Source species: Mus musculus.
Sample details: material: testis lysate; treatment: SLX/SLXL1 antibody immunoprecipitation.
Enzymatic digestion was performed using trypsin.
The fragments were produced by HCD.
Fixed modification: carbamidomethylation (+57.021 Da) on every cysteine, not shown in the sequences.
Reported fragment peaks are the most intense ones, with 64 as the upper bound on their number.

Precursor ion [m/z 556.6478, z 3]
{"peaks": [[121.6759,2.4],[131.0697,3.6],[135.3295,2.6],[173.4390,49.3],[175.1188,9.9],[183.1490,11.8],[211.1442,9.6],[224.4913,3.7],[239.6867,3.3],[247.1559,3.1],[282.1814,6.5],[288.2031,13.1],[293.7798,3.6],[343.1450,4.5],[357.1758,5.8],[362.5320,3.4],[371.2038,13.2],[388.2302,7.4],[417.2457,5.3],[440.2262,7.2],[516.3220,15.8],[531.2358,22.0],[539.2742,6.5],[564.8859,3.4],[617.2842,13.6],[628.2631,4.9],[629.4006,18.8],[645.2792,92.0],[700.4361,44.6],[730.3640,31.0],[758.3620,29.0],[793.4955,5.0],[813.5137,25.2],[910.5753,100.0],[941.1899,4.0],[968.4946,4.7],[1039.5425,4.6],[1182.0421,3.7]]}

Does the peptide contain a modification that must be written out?
No, nothing to report.

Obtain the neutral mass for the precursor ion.
1666.922 Da, i.e. (m/z − 1.00728) × 3.

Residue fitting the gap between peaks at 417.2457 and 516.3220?
A gap of 99.0763 fits valine (V), residue mass 99.0684.

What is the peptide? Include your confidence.
RDVCNIPLAIVELR, 99%

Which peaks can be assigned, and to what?
175.1188 [y1]; 183.1490 [internal IP-28]; 211.1442 [internal IP]; 282.1814 [internal PLA]; 288.2031 [y2]; 371.2038 [b3]; 417.2457 [y3]; 516.3220 [y4]; 531.2358 [b4]; 617.2842 [a5]; 629.4006 [y5]; 645.2792 [b5]; 700.4361 [y6]; 730.3640 [a6]; 758.3620 [b6]; 813.5137 [y7]; 910.5753 [y8]; 968.4946 [b8]; 1039.5425 [b9]

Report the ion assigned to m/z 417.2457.
The peak at m/z 417.2457 belongs to y3, i.e. the last 3 residues (ELR), charge 1+.

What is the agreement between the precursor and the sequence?
Theoretical m/z 556.6469; mass error +1.6 ppm.